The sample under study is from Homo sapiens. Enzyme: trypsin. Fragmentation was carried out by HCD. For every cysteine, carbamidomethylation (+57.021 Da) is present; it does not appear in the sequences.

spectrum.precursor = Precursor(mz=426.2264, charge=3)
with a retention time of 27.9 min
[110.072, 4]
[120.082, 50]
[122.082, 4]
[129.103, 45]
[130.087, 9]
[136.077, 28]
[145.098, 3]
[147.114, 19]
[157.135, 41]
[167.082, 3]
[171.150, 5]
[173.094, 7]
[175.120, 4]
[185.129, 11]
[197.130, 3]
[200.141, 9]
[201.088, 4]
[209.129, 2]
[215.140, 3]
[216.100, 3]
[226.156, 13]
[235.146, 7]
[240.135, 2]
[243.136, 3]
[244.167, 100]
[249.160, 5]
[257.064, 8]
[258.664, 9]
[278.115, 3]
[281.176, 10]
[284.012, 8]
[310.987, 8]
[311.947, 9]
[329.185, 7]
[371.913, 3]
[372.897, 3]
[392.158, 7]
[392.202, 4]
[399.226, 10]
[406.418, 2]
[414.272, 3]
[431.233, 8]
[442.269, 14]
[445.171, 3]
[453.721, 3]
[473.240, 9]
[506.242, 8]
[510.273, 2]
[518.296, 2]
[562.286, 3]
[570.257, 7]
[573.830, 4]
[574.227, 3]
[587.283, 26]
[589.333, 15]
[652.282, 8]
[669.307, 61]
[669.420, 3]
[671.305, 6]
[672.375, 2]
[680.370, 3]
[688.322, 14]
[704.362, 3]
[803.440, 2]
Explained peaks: {"147.11": "y(1) +K", "244.17": "y(2) +P", "473.24": "y(4) +ND", "587.28": "y(5) +N", "200.14": "b(2) +AK", "329.19": "b(3) +E", "442.27": "b(4) +L", "589.33": "b(5) +F", "129.10": "y(1)-H2O", "130.09": "y(1)-NH3", "226.16": "y(2)-H2O", "570.26": "y(5)-NH3", "671.31": "y(6)-NH3", "672.38": "b(6)-H2O", "414.27": "a(4)", "215.14": "int(EL-CO)", "216.10": "int(TN)", "243.14": "int(EL)", "445.17": "int(TNND)", "120.08": "F immonium"}
Best candidate: AKELFTNNDPK (confidence 99%)
PTMs: none | Error: +9.0 ppm | Bond coverage: 8 of 10 | Protein match: Breast cancer anti-estrogen resistance protein 3 (BCAR3, O75815) | Residues: 540-550 | Observed mass: 1275.657 Da | Order taken from the database: A1-K2, N8-D9